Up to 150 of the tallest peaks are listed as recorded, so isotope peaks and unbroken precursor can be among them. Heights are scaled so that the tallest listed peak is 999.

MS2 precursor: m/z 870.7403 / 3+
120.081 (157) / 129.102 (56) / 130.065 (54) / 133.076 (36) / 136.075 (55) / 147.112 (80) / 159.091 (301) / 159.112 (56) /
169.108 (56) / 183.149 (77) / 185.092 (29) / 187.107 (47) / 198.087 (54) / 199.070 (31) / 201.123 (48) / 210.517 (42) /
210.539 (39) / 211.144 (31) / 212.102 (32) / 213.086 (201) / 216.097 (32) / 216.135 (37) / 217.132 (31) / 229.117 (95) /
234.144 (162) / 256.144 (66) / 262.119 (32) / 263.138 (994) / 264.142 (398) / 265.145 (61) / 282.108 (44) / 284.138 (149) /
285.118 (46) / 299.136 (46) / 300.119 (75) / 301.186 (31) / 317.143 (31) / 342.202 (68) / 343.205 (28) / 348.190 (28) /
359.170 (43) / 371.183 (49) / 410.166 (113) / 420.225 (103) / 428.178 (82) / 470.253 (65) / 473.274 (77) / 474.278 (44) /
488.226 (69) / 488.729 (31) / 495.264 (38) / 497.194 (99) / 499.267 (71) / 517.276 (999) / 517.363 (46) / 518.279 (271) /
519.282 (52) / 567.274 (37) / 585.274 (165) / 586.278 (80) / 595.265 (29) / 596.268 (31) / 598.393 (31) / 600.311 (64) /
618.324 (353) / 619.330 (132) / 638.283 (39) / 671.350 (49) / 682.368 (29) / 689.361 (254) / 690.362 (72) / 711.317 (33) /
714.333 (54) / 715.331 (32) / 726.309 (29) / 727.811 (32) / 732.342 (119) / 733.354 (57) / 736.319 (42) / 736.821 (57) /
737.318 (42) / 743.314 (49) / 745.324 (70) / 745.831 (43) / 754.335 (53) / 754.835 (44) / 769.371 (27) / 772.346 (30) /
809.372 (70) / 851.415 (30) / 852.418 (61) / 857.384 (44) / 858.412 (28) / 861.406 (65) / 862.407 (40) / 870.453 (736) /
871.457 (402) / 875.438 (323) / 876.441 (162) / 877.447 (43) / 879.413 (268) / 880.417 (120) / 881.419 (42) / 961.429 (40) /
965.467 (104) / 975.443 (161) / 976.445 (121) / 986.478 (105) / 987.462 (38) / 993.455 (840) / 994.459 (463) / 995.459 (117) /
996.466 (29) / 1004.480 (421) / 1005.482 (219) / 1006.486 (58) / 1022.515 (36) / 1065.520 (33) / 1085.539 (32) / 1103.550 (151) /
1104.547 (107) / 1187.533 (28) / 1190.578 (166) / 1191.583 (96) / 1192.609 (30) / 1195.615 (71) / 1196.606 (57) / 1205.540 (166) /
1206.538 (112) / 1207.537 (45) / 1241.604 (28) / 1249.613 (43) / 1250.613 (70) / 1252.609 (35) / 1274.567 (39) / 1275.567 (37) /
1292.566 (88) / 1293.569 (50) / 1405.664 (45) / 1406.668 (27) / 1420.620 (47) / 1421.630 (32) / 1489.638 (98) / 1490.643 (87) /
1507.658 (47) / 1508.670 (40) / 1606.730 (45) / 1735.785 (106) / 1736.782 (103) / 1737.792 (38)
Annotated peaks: 147.112 y1 +K, 234.144 y2 +S, 420.225 y3 +W, 517.276 y4 +P, 618.324 y5 +T, 689.361 y6 +A, 875.438 y7 +W, 1004.480 y8 +E, 1103.550 y9 +V, 1190.578 y10 +S, 1405.664 y12 +SQ, 809.372 y14++ +PD, 371.183 b2 +(fo)-RW, 470.253 b3 +V, 585.274 b4 +D, 732.342 b5 +F, 879.413 b6 +F, 993.455 b7 +N, 1205.540 b9 +PD, 1292.566 b10 +S, 1420.620 b11 +Q, 1507.658 b12 +S, 754.335 b12++, 1606.730 b13 +V, 1735.785 b14 +E, 961.429 b15++ +W, 129.102 y1-H2O, 216.135 y2-H2O, 499.267 y4-H2O, 600.311 y5-H2O, 671.350 y6-H2O, 858.412 y7-NH3, 986.478 y8-H2O, 987.462 y8-NH3, 1085.539 y9-H2O, 857.384 y15-H2O++, 567.274 b4-H2O, 284.138 b4-H2O++, 714.333 b5-H2O, 861.406 b6-H2O, 975.443 b7-H2O, 488.226 b7-H2O++, 1187.533 b9-H2O, 1274.567 b10-H2O, 638.283 b10-NH3++, 1489.638 b12-H2O, 745.324 b12-H2O++, 851.415 a6, 159.112 int SV-CO, 185.092 int PD-CO, 187.107 int SV, 198.087 int SQ-H2O, 201.123 int VE-CO, 212.102 int NP, 213.086 int PD, 216.097 int SQ, 229.117 int VE, 262.119 int FN, 282.108 int PDS-H2O, 300.119 int PDS, 359.170 int FNP, 428.178 int PDSQ, 120.081 imm F, 159.091 imm W, 488.729 b7-H2O++ iso1, 518.279 y4 iso1, 519.282 y4 iso2, 586.278 b4 iso1, 619.330 y5 iso1, 690.362 y6 iso1, 715.331 b5-H2O iso1, 745.831 b12-H2O++ iso1, 754.835 b12++ iso1, 862.407 b6-H2O iso1, 876.441 y7 iso1, 877.447 y7 iso2, 880.417 b6 iso1, 881.419 b6 iso2, 976.445 b7-H2O iso1, 994.459 b7 iso1, 995.459 b7 iso2, 996.466 b7 iso3, 1005.482 y8 iso1, 1006.486 y8 iso2, 1104.547 y9 iso1, 1191.583 y10 iso1, 1206.538 b9 iso1, 1207.537 b9 iso2, 1275.567 b10-H2O iso1, 1293.569 b10 iso1, 1406.668 y12 iso1, 1421.630 b11 iso1, 1490.643 b12-H2O iso1, 1508.670 b12 iso1, 1736.782 b14 iso1, 1737.792 b14 iso2
Interpretation: (fo)-RWVDFFNPDSQSVEWATPWSK (prob. 0.65)
Observed mass: 2609.199 Da

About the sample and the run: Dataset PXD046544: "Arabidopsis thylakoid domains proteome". Sample source (organism): Arabidopsis thaliana. Recorded for this sample: strain: Col-0; genotype: wild type; material: thylakoid grana fraction. Proteolysis was carried out with trypsin. The fragmentation method was HCD, and the measurements were made on Q Exactive.